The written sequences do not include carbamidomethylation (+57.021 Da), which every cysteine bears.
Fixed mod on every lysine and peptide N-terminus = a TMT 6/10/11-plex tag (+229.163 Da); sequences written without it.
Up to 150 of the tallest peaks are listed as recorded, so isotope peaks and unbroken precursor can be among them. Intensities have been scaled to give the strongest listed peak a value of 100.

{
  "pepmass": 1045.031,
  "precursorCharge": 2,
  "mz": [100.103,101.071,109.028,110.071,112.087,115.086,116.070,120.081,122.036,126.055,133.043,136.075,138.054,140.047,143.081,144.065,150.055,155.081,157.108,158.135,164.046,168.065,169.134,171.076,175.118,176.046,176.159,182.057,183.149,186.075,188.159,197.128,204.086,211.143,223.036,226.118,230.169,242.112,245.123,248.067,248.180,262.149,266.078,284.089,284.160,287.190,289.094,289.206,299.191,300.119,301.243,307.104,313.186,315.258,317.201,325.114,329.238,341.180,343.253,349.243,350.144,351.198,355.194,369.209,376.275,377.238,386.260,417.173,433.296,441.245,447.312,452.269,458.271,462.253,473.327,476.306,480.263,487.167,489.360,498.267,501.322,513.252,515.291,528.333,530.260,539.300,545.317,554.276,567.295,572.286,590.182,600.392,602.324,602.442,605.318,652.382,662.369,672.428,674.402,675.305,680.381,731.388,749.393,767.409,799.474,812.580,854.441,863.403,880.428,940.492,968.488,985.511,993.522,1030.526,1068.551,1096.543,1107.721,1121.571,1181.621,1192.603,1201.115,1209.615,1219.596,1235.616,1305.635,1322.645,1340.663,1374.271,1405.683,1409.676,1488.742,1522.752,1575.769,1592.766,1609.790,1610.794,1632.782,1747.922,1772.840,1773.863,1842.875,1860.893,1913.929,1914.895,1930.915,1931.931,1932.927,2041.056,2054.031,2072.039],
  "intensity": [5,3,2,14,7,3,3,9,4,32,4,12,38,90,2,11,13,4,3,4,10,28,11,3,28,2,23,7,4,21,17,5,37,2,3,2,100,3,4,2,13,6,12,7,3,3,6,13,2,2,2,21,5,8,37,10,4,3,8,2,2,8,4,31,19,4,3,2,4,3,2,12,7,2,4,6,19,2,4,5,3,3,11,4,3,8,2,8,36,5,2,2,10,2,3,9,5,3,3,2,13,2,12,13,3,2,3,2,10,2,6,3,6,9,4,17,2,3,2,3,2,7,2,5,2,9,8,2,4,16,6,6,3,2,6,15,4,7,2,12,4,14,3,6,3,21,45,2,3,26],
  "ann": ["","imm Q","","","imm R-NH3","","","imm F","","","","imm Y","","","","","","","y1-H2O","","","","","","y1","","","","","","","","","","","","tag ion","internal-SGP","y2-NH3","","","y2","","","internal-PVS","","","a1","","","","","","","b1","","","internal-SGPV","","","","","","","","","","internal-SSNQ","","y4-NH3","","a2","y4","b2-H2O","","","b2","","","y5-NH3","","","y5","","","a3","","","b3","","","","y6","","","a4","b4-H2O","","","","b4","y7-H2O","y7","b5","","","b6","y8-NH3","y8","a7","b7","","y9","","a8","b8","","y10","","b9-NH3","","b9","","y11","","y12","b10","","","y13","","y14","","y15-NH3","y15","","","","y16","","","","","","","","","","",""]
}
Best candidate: SYSISSNQLMFSGPVSR (very high)
Mods: only the fixed ones; Monoisotopic mass: 2088.0513 Da; Order not shown by the fragments: P14-V15

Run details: The sample is from Nematostella vectensis. Recorded for this sample: material: decellularized mesoglea (extracellular matrix). The digestion used trypsin. The spectra were recorded on Q Exactive.